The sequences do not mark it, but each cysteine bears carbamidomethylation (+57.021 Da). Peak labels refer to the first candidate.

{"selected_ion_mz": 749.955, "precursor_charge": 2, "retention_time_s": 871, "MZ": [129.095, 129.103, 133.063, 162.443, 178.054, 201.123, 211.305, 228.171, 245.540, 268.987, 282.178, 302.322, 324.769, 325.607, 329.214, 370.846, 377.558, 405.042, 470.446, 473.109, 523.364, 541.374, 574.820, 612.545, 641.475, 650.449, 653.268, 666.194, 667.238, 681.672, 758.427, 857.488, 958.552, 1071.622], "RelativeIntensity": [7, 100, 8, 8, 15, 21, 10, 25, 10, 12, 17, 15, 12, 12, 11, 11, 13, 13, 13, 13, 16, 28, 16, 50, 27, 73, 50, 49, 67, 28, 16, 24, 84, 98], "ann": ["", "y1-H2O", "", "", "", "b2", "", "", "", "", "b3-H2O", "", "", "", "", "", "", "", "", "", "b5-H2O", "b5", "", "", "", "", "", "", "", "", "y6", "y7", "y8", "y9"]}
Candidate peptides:
1) VTVKLTVQNR(+14.02)QAK (confidence 0.35)

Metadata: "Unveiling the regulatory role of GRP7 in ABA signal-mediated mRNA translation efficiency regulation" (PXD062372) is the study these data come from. The biological material was derived from Arabidopsis thaliana. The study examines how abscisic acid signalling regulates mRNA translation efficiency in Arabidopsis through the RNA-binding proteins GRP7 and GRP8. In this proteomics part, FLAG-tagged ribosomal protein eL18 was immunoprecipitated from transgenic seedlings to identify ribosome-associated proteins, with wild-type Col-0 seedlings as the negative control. Sample conditions: material: seedlings, 3 days old; strain: Col-0; genotype: pACTIN2::FLAG-eL18y transgenic; extract: anti-FLAG immunoprecipitate; method: in-gel digest, nanoLC-MS/MS Q Exactive. Digestion of the proteins employed trypsin. The method of fragmentation was HCD.